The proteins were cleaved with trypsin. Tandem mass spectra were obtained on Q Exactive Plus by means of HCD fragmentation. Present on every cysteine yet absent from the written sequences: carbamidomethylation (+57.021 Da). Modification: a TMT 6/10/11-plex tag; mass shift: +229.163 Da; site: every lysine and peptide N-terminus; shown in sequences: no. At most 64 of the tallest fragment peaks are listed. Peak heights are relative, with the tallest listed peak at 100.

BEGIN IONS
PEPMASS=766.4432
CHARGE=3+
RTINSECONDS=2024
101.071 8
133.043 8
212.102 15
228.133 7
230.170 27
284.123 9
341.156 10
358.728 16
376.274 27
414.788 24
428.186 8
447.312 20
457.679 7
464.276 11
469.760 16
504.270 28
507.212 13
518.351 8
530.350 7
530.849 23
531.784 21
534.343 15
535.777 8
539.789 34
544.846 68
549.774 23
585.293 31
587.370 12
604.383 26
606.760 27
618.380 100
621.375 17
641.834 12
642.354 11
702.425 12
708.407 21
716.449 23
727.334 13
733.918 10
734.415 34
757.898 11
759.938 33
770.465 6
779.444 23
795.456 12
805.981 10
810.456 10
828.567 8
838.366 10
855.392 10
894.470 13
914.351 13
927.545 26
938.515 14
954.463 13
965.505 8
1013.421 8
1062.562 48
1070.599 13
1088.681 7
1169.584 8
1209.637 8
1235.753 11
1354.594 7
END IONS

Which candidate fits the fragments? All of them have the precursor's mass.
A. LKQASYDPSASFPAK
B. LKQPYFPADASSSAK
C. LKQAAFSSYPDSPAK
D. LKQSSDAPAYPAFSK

B.

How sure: confident, 99%
Peak labels: 618.380 b6^2, 544.846 b5^2, 1062.562 y9, 759.938 b9^2, 230.170 intact tag, 376.274 y1, 414.788 b3^2, 779.444 y6, 708.407 y5, 531.784 y9^2, 447.312 y2, 621.375 y4, 534.343 y3, 894.470 y7, 702.425 b8^2, 795.456 b10^2, 1235.753 b6, 284.123 PAD internal, 965.505 y8, 101.071 imm Q, 828.567 b3, 1209.637 y10, 1088.681 b5